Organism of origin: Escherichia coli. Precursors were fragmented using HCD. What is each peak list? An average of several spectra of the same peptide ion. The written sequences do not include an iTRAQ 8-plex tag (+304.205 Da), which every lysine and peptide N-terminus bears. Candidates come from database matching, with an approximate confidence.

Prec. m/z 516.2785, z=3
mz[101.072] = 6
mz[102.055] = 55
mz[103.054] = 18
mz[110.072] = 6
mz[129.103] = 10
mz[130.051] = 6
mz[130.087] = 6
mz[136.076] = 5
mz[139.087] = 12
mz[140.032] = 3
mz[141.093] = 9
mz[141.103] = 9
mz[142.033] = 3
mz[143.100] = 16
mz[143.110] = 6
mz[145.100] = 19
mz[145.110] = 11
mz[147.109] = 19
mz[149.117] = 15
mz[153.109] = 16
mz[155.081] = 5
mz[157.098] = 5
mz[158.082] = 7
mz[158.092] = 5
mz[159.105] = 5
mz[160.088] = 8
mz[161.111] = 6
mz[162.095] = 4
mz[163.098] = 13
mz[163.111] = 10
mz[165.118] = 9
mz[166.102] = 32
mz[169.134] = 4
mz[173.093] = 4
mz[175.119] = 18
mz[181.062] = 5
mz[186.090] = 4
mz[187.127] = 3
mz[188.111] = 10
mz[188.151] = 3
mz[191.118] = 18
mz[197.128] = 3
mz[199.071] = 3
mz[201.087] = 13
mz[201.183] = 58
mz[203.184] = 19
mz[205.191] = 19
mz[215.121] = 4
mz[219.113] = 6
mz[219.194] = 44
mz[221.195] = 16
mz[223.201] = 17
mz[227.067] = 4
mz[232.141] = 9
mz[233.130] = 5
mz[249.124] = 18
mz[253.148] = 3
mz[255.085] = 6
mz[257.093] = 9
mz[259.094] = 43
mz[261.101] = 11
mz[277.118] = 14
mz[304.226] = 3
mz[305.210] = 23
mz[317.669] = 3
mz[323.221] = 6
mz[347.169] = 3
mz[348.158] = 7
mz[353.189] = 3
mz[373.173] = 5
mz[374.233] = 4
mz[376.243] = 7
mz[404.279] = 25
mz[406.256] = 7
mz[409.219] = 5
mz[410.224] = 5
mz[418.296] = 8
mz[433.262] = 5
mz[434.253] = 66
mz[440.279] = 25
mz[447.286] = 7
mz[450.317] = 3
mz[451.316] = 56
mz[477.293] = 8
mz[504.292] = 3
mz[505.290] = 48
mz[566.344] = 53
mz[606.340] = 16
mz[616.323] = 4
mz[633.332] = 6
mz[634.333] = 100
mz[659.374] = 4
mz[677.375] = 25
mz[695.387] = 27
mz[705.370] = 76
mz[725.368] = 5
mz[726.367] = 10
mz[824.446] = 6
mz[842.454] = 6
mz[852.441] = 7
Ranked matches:
1. EAEAFEDK, almost certain
Modifications: only the fixed ones
Formula: C54[13C]14H107N15[15N]2O23
Matched intensity: 41%
Backbone bonds with an ion: 7 of 7
Protein: Tol-Pal system protein TolQ (tolQ, P0ABU9)
Residues: 48-55
Protein's organism: Escherichia coli
Fragment matches:
634.333  b3
705.370  b4
434.253  b1
451.316  y1
102.055  imm E
566.344  y2
505.290  b2
695.387  y3
677.375  y3-H2O
305.210  intact tag
606.340  a3
477.293  a2
852.441  b5
348.158  int(EAF)
406.256  a1
824.446  y4-H2O
842.454  y4
616.323  b3-H2O